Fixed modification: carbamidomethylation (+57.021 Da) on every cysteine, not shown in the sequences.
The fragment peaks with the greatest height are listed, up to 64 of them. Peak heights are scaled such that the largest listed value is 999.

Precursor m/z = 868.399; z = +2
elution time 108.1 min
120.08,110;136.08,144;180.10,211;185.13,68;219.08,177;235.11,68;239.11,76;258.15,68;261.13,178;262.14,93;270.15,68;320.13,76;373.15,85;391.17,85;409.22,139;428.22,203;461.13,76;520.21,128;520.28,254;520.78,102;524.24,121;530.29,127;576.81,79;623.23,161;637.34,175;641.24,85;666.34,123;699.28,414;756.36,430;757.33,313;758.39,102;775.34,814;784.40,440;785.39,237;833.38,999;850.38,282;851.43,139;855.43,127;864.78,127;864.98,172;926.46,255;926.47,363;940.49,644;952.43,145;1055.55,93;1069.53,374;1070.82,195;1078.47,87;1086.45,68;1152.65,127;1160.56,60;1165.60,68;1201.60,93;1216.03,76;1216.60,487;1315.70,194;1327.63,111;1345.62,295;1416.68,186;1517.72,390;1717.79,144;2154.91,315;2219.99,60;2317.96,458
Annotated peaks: y3 = 409.22, y4 = 524.24, y5 = 637.34, y6 = 784.40, y8 = 940.49, y9 = 1069.53, y10 = 1216.60, y11 = 1345.62, y12 = 1416.68, y13 = 1517.72, b2 = 219.08, b3 = 320.13, b4 = 391.17, b5 = 520.21, y11-H2O = 1327.63, b4-H2O = 373.15, imm F = 120.08, imm Y = 136.08
Ranking:
1. AM[+15.9949]TAEFEGVFLDYAR (confidence 90%)
Theoretical neutral mass: 1734.7923 Da
Share of listed intensity explained: 32%
Bonds covered: 10 of 14
Order not shown by the fragments: A1-M2, G8-V9, Y13-R15

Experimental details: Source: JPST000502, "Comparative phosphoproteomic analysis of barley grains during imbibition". Sample conditions: organism: Hordeum vulgare; strain: Golden Promise; material: embryo; extract: phosphopeptide enrichment (HAMMOC, titania). The digestion used trypsin. The instrument in this experiment was TripleTOF 5600.